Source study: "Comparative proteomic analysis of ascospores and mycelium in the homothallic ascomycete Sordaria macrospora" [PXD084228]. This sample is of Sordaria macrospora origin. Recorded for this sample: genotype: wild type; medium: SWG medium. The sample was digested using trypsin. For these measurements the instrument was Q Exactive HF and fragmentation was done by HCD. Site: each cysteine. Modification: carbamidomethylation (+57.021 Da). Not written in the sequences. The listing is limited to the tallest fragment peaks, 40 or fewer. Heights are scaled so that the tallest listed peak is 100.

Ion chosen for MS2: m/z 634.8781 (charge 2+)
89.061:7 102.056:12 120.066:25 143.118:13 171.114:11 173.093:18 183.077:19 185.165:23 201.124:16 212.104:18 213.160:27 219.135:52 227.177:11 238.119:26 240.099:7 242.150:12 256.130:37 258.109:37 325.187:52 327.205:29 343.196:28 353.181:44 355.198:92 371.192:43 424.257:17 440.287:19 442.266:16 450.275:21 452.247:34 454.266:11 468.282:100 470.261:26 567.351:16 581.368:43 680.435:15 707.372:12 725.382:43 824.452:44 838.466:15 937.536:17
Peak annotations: 120.066 = y1+, 219.135 = y2+, 258.109 = b3+, 371.192 = b4+, 470.261 = b5+, 725.382 = b8+, 824.452 = b9+, 937.536 = b10+, 201.124 = y2-H2O+, 183.077 = b2-H2O+, 240.099 = b3-H2O+, 353.181 = b4-H2O+, 452.247 = b5-H2O+, 707.372 = b8-H2O+, 102.056 = a1+, 173.093 = a2+, 343.196 = a4+, 442.266 = a5+, 143.118 = int(GL-CO), 171.114 = int(GL), 185.165 = int(LV-CO), 213.160 = int(LV), 227.177 = int(LI), 238.119 = int(PSA-H2O), 242.150 = int(AGL), 256.130 = int(PSA), 355.198 = int(VPSA), 468.282 = int(PSAVL), 581.368 = int(PSAVLI)
Assignment: EAGLVPSAVLIVT
Assignment confidence: very strong, 99%
Lower-ranked matches: none found
PTMs: none | Error: +2.3 ppm | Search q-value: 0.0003 | Species: Sordaria macrospora | Measured neutral mass: 1267.742 Da